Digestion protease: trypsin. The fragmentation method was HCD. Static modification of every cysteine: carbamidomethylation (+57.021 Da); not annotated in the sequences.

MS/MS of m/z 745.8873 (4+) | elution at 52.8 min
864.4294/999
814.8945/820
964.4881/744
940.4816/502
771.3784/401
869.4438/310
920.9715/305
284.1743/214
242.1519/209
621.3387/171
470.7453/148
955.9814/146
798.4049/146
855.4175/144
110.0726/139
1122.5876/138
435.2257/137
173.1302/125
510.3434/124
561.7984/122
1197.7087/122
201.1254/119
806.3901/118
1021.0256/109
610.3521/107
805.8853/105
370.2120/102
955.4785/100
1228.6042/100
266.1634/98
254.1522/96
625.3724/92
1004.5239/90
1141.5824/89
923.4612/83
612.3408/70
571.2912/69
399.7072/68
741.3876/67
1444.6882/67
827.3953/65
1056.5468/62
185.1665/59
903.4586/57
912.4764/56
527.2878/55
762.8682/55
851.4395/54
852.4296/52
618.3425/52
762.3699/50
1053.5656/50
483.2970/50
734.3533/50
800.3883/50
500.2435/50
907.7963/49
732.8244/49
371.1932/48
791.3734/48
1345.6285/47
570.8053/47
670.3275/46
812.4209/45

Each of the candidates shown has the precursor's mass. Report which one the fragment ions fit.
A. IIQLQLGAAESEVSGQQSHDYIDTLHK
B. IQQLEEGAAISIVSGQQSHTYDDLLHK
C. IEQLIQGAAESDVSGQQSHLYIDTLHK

Final answer: B, IQQLEEGAAISIVSGQQSHTYDDLLHK. Compare the matched b and y ions: 8 for A, 23 for B and 5 for C.

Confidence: firm, 99%
Assignments:
| m/z | ion |
|---|---|
| 110.07 | imm(H) |
| 173.13 | int IS-CO |
| 201.13 | int IS |
| 242.15 | b2 |
| 266.16 | y2-H2O |
| 284.17 | y2 |
| 370.21 | b3 |
| 371.19 | int QLE |
| 483.30 | b4 |
| 500.24 | int QLEE |
| 510.34 | y4 |
| 571.29 | y9^2 |
| 612.34 | b5 |
| 625.37 | y5 |
| 670.33 | y11-NH3^2 |
| 734.35 | y12-NH3^2 |
| 741.39 | b6 |
| 762.37 | y13-H2O^2 |
| 762.87 | y13-NH3^2 |
| 771.38 | y13^2 |
| 798.40 | b7 |
| 805.89 | y14-H2O^2 |
| 806.39 | y14-H2O^2+i |
| 814.89 | y14^2 |
| 851.44 | b8-H2O |
| 855.42 | y15-H2O^2 |
| 864.43 | y15^2 |
| 869.44 | b8 |
| 903.46 | y7 |
| 920.97 | y16^2 |
| 923.46 | b9-NH3 |
| 940.48 | b9 |
| 955.48 | y17-H2O^2 |
| 955.98 | y17-NH3^2 |
| 964.49 | y17^2 |
| 1021.03 | y18^2 |
| 1053.57 | b10 |
| 1056.55 | y19^2 |
| 1122.59 | b11-H2O |
| 1141.58 | y9 |
| 1228.60 | y10 |